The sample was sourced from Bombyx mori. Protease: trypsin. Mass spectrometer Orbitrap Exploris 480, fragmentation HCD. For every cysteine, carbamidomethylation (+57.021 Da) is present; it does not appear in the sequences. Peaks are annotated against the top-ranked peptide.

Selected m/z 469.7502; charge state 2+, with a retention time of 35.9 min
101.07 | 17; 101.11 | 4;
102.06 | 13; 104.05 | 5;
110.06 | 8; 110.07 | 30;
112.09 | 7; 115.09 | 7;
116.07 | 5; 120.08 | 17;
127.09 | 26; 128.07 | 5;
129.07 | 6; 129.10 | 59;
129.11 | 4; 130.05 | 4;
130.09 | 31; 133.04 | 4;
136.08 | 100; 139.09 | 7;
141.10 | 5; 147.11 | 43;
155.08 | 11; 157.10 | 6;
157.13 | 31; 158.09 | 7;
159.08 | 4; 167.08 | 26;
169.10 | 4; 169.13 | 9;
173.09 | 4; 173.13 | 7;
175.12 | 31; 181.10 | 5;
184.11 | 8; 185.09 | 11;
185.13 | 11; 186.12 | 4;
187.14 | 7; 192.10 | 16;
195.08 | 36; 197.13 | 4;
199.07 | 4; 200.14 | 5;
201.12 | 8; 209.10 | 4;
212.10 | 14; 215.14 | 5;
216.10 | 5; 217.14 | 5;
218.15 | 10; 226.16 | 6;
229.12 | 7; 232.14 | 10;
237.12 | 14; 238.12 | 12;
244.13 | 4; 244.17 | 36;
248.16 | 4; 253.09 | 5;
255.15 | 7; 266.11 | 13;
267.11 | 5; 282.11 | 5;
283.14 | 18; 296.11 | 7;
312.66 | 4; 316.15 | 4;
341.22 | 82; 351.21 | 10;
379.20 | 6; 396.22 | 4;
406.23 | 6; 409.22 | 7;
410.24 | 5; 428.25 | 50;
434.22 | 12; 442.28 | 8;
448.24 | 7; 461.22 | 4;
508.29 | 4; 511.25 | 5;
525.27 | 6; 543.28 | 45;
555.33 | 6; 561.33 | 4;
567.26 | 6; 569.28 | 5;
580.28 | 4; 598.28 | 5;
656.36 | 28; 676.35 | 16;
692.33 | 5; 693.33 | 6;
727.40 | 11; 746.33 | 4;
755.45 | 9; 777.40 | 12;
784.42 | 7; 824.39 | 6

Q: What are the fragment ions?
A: y1 at 147.11; y2 at 244.17; y3 at 341.22; y4 at 428.25; y5 at 543.28; y6 at 656.36; y7 at 727.40; y8 at 784.42; b1 at 155.08; b2 at 212.10; b3 at 283.14; b4 at 396.22; b5 at 511.25; b6 at 598.28; y1-H2O at 129.10; y1-NH3 at 130.09; y2-H2O at 226.16; y4-H2O at 410.24; y5-H2O at 525.27; b2-NH3 at 195.08; b3-NH3 at 266.11; b4-NH3 at 379.20; b6-H2O at 580.28; a1 at 127.09; a2 at 184.11; a3 at 255.15; internal IDS at 316.15; immonium Q at 101.07; immonium K at 101.11

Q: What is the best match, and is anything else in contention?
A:
1) (+26.02)-QGAIDSPPK, probable, 90%

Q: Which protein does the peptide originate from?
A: Enoyl reductase (ER) domain-containing protein (100101183, A0A8R2C9J6), residues 95 to 103.

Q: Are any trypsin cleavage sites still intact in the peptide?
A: No site was missed.

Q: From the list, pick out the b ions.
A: b1, b2, b3, b4, b5 and b6.

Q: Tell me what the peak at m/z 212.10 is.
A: The annotation at m/z 212.10 is b2, which stands for the first 2 residues (QG), charge 1+.